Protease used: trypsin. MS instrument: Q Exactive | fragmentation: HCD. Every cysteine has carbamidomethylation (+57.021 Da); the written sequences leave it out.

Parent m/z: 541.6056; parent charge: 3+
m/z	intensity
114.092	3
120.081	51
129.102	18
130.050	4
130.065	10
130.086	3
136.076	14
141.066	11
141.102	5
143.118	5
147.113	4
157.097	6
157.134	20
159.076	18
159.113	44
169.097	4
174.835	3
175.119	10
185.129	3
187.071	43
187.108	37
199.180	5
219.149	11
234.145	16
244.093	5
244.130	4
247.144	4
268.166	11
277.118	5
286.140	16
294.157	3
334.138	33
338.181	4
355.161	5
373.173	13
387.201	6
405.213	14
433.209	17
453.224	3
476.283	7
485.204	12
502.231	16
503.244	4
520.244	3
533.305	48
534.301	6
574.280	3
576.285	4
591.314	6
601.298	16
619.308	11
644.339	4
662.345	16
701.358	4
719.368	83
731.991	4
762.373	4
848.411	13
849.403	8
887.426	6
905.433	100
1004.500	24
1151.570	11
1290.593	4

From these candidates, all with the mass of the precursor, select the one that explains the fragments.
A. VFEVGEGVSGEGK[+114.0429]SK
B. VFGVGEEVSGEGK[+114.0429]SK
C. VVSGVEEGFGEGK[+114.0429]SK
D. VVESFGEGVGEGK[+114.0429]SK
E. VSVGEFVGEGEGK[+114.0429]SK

Choose E, VSVGEFVGEGEGK[+114.0429]SK. b and y ions matched: 8 for A, 8 for B, 7 for C, 9 for D and 15 for E.

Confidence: near certain, 99%
What each peak is:
ion	m/z
y1+	147.11
y2+	234.15
y3+	476.28
y4+	533.31
y5+	662.35
y6+	719.37
y7+	848.41
y8+	905.43
y8++	453.22
y9+	1004.50
y10+	1151.57
y10++	576.29
y14++	762.37
b2+	187.11
b6+	619.31
y1-H2O+	129.10
y1-NH3+	130.09
y5-H2O+	644.34
y6-H2O+	701.36
y8-H2O+	887.43
b2-H2O+	169.10
b3-H2O+	268.17
b6-H2O+	601.30
a2+	159.11
a6+	591.31
internal VG	157.10
internal GE-CO	159.08
internal GE	187.07
internal FV-CO	219.15
internal GEG	244.09
internal SVG	244.13
internal FV	247.14
internal EF	277.12
internal VGE	286.14
internal GEF	334.14
internal SVGE	373.17
internal GK[+114.0429]S	387.20
internal VGEF	433.21
immonium F	120.08